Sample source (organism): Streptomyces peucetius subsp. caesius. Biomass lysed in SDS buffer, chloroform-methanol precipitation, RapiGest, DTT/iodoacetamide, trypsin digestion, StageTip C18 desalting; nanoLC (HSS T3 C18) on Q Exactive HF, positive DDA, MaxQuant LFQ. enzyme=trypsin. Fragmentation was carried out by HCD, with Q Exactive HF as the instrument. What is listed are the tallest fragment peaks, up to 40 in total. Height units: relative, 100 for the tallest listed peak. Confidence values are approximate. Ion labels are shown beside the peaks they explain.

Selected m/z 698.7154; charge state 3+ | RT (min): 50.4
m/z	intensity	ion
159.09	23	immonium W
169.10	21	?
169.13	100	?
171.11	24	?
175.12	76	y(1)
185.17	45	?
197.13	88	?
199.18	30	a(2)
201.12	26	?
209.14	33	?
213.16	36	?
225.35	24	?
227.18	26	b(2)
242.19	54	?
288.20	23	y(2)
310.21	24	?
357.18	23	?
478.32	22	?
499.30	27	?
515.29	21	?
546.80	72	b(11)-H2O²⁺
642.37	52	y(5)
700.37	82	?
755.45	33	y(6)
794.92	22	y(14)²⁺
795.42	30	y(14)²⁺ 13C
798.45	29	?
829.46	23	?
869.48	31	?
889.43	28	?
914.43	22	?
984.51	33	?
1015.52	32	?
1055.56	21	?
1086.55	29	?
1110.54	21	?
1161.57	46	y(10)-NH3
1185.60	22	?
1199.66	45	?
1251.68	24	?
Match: LLAAHPVVDGHNDLPWALR - fairly confident
Formula: C96H148N28O25
Theoretical neutral mass: 2093.1170 Da
Mass error: +3.5 ppm
Share of listed intensity explained: 30%
Cleavages seen: 6 of 18
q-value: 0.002
From protein: Dipeptidase (OGH68_13975, A0ABY6I6D4)
Protein positions: 14-32
Taxon: Streptomyces peucetius
Precursor neutral mass: 2093.124 Da
Residues the ladder does not order: A3-H5, P6-D13, P15-A17